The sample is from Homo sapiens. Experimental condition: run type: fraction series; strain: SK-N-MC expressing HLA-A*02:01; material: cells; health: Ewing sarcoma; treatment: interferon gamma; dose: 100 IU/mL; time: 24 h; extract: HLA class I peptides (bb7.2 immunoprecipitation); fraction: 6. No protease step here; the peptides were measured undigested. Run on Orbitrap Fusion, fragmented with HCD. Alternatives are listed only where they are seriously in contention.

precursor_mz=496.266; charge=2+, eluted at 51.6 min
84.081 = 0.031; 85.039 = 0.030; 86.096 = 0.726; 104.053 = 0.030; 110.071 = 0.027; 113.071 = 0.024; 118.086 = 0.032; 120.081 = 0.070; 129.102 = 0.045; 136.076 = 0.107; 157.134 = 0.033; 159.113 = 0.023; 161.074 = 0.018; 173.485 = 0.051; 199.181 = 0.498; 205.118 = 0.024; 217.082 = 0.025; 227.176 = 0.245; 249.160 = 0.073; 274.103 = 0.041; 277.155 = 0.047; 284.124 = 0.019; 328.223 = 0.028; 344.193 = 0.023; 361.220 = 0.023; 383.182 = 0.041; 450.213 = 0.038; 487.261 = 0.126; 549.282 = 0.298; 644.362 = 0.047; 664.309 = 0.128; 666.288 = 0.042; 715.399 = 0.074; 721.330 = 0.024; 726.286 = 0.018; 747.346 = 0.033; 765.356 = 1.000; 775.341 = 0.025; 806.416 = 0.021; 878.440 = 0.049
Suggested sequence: LITDGMRSV
Posterior probability: 99%
Mods: none; Elemental formula: C41H74N12O14S; Bond coverage: 7 of 8; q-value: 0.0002
Peak assignments: y1 = 118.09 | y2 = 205.12 | y3 = 361.22 | y5 = 549.28 | y6 = 664.31 | y7 = 765.36 | y7++ = 383.18 | y8 = 878.44 | b2 = 227.18 | b3 = 328.22 | y3-NH3 = 344.19 | y7-H2O = 747.35 | a2 = 199.18 | prec-H2O++ = 487.26 | internal-TD = 217.08 | internal-TDG = 274.10 | L/I immonium = 86.10 | M immonium = 104.05